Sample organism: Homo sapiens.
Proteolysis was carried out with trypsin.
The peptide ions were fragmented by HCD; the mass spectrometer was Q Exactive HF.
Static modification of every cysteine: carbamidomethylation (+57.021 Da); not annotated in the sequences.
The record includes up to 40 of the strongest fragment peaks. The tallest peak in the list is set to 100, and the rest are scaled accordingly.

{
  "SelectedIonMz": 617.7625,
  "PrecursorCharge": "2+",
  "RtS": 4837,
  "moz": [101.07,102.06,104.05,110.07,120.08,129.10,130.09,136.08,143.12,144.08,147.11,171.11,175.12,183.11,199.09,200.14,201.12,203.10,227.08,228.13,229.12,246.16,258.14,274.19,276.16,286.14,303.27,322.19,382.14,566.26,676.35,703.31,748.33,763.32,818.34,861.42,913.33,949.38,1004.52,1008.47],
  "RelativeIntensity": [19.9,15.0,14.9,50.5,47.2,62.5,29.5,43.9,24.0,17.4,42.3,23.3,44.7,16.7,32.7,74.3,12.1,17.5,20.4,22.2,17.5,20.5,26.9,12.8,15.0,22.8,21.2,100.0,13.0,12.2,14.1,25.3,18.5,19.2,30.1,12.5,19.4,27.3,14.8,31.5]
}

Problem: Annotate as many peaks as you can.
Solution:
* 102.06 = immonium E
* 104.05 = immonium M
* 110.07 = immonium H
* 120.08 = immonium F
* 175.12 = y1
* 258.14 = a3
* 286.14 = b3
* 322.19 = y2
* 382.14 = int(DHE)
* 566.26 = y4
* 703.31 = y5
* 818.34 = y6
* 913.33 = b8
* 949.38 = y7

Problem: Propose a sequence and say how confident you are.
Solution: N(deam)GLMDHEDFR (prob. 95%)

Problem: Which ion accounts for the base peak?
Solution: m/z 322.19 is identified as y2, representing the last 2 residues (FR), charge 1+.

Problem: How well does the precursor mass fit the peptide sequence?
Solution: The theoretical value, m/z 617.7615, yields a relative error of +1.6 ppm.

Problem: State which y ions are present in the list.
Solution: y1, y2, y4, y5, y6 and y7.

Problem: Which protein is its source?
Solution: Alpha-actinin-2 (ACTN2, P35609), residues 770 to 779.